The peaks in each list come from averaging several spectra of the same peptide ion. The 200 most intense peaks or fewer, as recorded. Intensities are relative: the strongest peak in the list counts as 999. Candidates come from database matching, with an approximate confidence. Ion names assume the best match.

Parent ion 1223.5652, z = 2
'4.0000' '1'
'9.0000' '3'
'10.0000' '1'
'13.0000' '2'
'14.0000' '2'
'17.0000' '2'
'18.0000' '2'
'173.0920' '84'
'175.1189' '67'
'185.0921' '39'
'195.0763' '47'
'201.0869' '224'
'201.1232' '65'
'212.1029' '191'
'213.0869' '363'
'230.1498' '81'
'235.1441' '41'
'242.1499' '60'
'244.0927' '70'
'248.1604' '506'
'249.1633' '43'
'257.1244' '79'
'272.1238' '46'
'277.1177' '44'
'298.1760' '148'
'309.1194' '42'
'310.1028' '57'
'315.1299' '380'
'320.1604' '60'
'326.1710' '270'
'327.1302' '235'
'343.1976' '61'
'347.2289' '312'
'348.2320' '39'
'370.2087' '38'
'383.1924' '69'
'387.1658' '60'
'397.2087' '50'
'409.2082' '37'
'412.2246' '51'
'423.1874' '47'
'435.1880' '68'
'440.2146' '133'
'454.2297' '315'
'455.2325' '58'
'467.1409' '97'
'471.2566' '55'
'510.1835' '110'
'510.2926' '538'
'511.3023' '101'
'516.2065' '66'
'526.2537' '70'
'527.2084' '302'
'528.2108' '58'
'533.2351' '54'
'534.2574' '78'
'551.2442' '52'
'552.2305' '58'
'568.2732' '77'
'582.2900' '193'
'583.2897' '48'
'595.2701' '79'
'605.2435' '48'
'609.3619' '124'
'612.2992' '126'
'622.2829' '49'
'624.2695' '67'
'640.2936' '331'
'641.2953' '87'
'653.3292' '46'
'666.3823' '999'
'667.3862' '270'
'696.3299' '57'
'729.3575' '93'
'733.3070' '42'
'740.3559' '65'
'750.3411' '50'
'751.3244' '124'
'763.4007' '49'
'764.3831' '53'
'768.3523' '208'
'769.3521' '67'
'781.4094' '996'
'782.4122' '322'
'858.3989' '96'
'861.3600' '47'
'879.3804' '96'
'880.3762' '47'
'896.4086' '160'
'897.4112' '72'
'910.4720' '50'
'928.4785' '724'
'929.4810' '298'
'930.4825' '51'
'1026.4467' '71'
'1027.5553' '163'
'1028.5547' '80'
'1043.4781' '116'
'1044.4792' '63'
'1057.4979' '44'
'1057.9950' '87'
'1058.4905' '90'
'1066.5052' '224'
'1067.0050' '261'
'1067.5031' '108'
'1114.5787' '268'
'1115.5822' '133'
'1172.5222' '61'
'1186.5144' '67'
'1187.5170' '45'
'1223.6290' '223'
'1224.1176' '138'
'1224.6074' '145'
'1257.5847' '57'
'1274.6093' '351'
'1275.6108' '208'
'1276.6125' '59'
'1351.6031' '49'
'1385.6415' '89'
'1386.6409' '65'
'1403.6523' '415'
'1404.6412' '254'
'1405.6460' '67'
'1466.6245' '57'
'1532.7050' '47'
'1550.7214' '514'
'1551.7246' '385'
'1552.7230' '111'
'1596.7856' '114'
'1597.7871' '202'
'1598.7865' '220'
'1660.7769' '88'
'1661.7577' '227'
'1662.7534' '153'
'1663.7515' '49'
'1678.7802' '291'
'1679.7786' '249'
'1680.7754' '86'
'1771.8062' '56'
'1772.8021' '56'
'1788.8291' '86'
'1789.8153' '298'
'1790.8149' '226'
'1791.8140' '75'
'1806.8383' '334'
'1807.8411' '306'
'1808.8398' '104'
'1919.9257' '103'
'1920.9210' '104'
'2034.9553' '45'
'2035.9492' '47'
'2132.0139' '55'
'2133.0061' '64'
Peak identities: {"248.1604": "y(2)+", "347.2289": "y(3)+", "510.2926": "y(4)+", "609.3619": "y(5)+", "666.3823": "y(6)+", "781.4094": "y(7)+", "928.4785": "y(8)+", "1027.5553": "y(9)+", "1114.5787": "y(10)+", "1274.6093": "y(11)+", "1403.6523": "y(12)+", "1550.7214": "y(13)+", "1678.7802": "y(14)+", "1806.8383": "y(15)+", "1919.9257": "y(16)+", "2034.9553": "y(17)+", "2132.0139": "y(18)+", "1066.5052": "y(18)++", "201.0869": "b(2)+", "315.1299": "b(3)+", "527.2084": "b(5)+", "640.2936": "b(6)+", "768.3523": "b(7)+", "896.4086": "b(8)+", "1043.4781": "b(9)+", "1172.5222": "b(10)+", "230.1498": "y(2)-H2O+", "763.4007": "y(7)-H2O+", "764.3831": "y(7)-NH3+", "910.4720": "y(8)-H2O+", "1257.5847": "y(11)-NH3+", "1385.6415": "y(12)-H2O+", "1532.7050": "y(13)-H2O+", "1660.7769": "y(14)-H2O+", "1661.7577": "y(14)-NH3+", "1788.8291": "y(15)-H2O+", "1789.8153": "y(15)-NH3+", "1057.4979": "y(18)-H2O++", "1057.9950": "y(18)-NH3++", "510.1835": "b(5)-NH3+", "622.2829": "b(6)-H2O+", "750.3411": "b(7)-H2O+", "751.3244": "b(7)-NH3+", "879.3804": "b(8)-NH3+", "1026.4467": "b(9)-NH3+", "173.0920": "a(2)+", "612.2992": "a(6)+", "740.3559": "a(7)+", "185.0921": "internal-PD-CO", "201.1232": "internal-VT", "212.1029": "internal-NP", "213.0869": "internal-PD", "242.1499": "internal-IQ", "244.0927": "internal-EN", "257.1244": "internal-QQ", "272.1238": "internal-N[+0.9840]GV", "277.1177": "internal-FE", "320.1604": "internal-GVY", "326.1710": "internal-PDI", "327.1302": "internal-NPD", "370.2087": "internal-IQQ", "435.1880": "internal-N[+0.9840]GVY", "440.2146": "internal-NPDI", "454.2297": "internal-PDIQ", "533.2351": "internal-QQFE", "582.2900": "internal-PDIQQ", "729.3575": "internal-PDIQQF", "249.1633": "y(2)+ isotope", "348.2320": "y(3)+ isotope", "455.2325": "internal-PDIQ isotope", "511.3023": "y(4)+ isotope", "528.2108": "b(5)+ isotope", "583.2897": "internal-PDIQQ isotope", "641.2953": "b(6)+ isotope", "667.3862": "y(6)+ isotope", "769.3521": "b(7)+ isotope", "782.4122": "y(7)+ isotope", "880.3762": "b(8)-NH3+ isotope", "897.4112": "b(8)+ isotope", "929.4810": "y(8)+ isotope", "930.4825": "y(8)+ 2nd isotope", "1028.5547": "y(9)+ isotope", "1044.4792": "b(9)+ isotope", "1058.4905": "y(18)-NH3++ isotope", "1067.0050": "y(18)++ isotope", "1067.5031": "y(18)++ 2nd isotope", "1115.5822": "y(10)+ isotope", "1275.6108": "y(11)+ isotope", "1276.6125": "y(11)+ 2nd isotope", "1386.6409": "y(12)-H2O+ isotope", "1404.6412": "y(12)+ isotope", "1405.6460": "y(12)+ 2nd isotope", "1551.7246": "y(13)+ isotope", "1552.7230": "y(13)+ 2nd isotope", "1662.7534": "y(14)-NH3+ isotope", "1663.7515": "y(14)-NH3+ 2nd isotope", "1679.7786": "y(14)+ isotope", "1680.7754": "y(14)+ 2nd isotope", "1790.8149": "y(15)-NH3+ isotope", "1791.8140": "y(15)-NH3+ 2nd isotope", "1807.8411": "y(15)+ isotope", "1808.8398": "y(15)+ 2nd isotope", "1920.9210": "y(16)+ isotope", "2035.9492": "y(17)+ isotope", "2133.0061": "y(18)+ isotope"}
First choice: AENPDIQQFEC[+57.0215]SVFN[+0.9840]GVYVTK (confidence 0.99)
Modifications: carbamidomethylation on C11 and deamidation on N15
Bonds covered: 18 of 20
Species: Escherichia coli
Order taken from the database: A1-E2, T20-K21

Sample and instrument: Organism of origin: Escherichia coli. MS/MS fragmentation: HCD.